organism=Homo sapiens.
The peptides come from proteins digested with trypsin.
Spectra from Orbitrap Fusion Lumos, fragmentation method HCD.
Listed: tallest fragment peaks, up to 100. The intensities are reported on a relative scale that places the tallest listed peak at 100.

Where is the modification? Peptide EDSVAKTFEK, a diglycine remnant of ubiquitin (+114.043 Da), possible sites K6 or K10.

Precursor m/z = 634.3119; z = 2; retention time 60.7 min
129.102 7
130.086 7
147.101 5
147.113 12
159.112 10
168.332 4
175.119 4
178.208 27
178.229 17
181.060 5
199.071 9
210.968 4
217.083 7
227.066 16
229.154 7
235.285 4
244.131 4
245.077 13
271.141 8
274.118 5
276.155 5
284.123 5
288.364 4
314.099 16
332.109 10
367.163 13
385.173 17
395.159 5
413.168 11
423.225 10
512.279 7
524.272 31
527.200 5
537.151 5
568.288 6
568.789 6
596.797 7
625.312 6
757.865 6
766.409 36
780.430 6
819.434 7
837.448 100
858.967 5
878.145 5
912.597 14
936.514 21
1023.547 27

Agreement with y1 at 147.113, y3 at 423.225 and y4 at 524.272 is found for K6 but not for K10. Result: site K6, EDSVAK[+114.0429]TFEK.

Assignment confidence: 0.99
Marked peaks: 147.113 -> y1, 276.155 -> y2, 423.225 -> y3, 524.272 -> y4, 766.409 -> y5, 837.448 -> y6, 936.514 -> y7, 1023.547 -> y8, 512.279 -> y8^2, 245.077 -> b2, 332.109 -> b3, 129.102 -> y1-18, 130.086 -> y1-17, 819.434 -> y6-18, 227.066 -> b2-18, 314.099 -> b3-18, 413.168 -> b4-18, 217.083 -> a2, 625.312 -> parent-18^2